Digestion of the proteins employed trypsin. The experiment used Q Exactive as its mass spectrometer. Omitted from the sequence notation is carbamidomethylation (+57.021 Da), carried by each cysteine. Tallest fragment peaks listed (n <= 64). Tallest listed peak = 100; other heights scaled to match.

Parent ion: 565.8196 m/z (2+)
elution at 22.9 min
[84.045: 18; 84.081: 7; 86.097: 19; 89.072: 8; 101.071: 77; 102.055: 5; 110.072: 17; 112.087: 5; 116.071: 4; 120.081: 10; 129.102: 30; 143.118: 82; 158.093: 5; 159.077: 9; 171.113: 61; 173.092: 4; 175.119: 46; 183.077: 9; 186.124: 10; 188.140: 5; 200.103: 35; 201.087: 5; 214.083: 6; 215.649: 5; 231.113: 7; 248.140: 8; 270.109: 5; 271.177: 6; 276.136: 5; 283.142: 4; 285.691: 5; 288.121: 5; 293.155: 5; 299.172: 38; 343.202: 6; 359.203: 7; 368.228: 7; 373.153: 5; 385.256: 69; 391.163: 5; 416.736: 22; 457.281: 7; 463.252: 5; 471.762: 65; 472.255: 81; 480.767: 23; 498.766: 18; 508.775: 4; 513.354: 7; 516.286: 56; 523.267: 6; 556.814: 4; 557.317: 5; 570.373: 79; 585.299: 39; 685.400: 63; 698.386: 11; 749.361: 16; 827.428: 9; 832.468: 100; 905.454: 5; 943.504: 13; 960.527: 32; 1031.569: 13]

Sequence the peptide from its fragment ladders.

With a charge of 2+, the precursor at m/z 565.8196 amounts to 1129.625 Da as a neutral molecule.

y series, C-terminal residue first, counted from water plus a proton (19.018):
y1 175.119: +156.101 = R
y3 385.256: +210.137 = perhaps L/I + P (order unknown)
y4 513.354: +128.098 = K
y5 570.373: +57.019 = G
y6 685.400: +115.027 = D
y7 832.468: +147.068 = F
y8 960.527: +128.059 = Q
y9 1031.569: +71.042 = A
The whole peptide (MH+) lies 99.06 above the last y ion, matching V

In the b series, reading runs from the N-terminus and begins at a proton (1.007):
b2 171.113: +170.106 = perhaps A + V, or G + L/I (order unknown)
b3 299.172: +128.059 = Q

These singly charged ions give only part of the sequence: VAQFDGK[210.137]R.

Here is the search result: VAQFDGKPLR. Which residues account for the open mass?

The gap of 210.137 is PL, calculated 210.137.
Its calculated mass is 1129.624 Da, and the precursor gives 1129.625.

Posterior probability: 99%
Marked peaks: 175.119 -> y1, 385.256 -> y3, 513.354 -> y4, 570.373 -> y5, 285.691 -> y5 2+, 685.400 -> y6, 343.202 -> y6 2+, 832.468 -> y7, 416.736 -> y7 2+, 960.527 -> y8, 480.767 -> y8 2+, 1031.569 -> y9, 516.286 -> y9 2+, 171.113 -> b2, 299.172 -> b3, 158.093 -> y1-NH3, 368.228 -> y3-NH3, 943.504 -> y8-NH3, 471.762 -> y8-H2O 2+, 472.255 -> y8-NH3 2+, 143.118 -> a2, 271.177 -> a3, 556.814 -> parent-H2O 2+, 186.124 -> GK internal, 200.103 -> AQ internal, 248.140 -> QF-CO internal, 276.136 -> QF internal, 391.163 -> QFD internal, 84.045 -> imm(Q-NH3), 84.081 -> imm(K-NH3), 86.097 -> imm(L/I), 101.071 -> imm(Q), 112.087 -> imm(R-NH3), 120.081 -> imm(F), 557.317 -> parent-H2O 2+ M+1